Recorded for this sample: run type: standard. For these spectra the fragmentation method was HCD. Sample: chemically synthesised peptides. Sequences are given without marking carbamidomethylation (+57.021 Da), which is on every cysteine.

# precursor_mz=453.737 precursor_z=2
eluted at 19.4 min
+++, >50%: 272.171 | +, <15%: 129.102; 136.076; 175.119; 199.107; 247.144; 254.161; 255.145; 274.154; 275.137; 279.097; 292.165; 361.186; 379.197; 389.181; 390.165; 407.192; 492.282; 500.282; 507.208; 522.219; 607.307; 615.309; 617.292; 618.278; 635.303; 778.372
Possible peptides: {"KYDIDPR": 0.99}
PTMs: none | Chemical formula: C40H63N11O13 | Intensity explained: 87% | Bond coverage: 5 of 6 | Precursor neutral mass: 905.459 Da | Order not fixed by the main ion series: I4-D5
Matched peaks:
mz,ion
136.076,imm(Y)
175.119,y1
254.161,y2-H2O
255.145,y2-NH3
272.171,y2
274.154,b2-H2O
275.137,b2-NH3
279.097,internal-YD
292.165,b2
379.197,a3
389.181,b3-H2O
390.165,b3-NH3
407.192,b3
500.282,y4
507.208,internal-YDID
607.307,a5
615.309,y5
617.292,b5-H2O
618.278,b5-NH3
635.303,b5
778.372,y6